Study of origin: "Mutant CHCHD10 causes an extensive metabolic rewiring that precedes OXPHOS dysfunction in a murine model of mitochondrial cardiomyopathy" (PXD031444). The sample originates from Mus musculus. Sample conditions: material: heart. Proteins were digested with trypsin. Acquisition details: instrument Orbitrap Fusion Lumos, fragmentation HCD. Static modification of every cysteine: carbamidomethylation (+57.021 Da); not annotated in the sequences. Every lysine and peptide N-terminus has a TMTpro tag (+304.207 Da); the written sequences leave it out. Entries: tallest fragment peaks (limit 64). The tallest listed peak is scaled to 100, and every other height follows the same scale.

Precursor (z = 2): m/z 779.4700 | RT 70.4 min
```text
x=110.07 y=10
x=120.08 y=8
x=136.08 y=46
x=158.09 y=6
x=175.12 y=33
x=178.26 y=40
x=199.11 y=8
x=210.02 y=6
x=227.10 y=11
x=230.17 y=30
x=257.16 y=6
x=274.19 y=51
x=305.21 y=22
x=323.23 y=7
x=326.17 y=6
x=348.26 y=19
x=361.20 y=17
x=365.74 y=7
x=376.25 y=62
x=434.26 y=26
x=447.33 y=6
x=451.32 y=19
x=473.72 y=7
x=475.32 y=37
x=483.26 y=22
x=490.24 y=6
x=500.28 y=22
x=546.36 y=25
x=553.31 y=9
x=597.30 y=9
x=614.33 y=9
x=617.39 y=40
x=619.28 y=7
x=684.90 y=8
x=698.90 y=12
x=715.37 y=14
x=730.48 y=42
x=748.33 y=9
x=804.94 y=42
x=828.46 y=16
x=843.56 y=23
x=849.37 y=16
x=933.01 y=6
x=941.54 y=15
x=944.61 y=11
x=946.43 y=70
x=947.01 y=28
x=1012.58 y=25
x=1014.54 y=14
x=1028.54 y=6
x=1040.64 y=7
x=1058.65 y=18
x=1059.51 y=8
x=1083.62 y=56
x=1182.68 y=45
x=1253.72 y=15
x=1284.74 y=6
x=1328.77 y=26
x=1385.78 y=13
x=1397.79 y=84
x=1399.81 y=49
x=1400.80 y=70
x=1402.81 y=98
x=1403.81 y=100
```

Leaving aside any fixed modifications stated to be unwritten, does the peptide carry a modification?
Negative.

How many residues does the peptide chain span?
12 residues long.

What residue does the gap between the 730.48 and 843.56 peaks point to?
The separation is 113.08, consistent with leucine or isoleucine (L/I) at residue mass 113.08.

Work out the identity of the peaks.
158.09: y1-NH3, 175.12: y1, 257.16: y2-NH3, 274.19: y2, 305.21: cleaved tag, 326.17: int PEV, 348.26: a1, 376.25: b1, 447.33: a2, 475.32: b2, 483.26: y4-NH3, 500.28: y4, 546.36: b3, 597.30: y5-NH3, 614.33: y5, 617.39: b4, 715.37: y6, 730.48: b5, 828.46: y7, 843.56: b6, 941.54: y8, 944.61: b7, 1012.58: y9, 1040.64: b8-H2O, 1058.65: b8, 1083.62: y10, 1182.68: y11, 1284.74: b10

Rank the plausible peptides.
AVAALLTNPEVR - confident, 99%

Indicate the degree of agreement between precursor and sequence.
Theory gives m/z 779.4678; the error is then +2.8 ppm.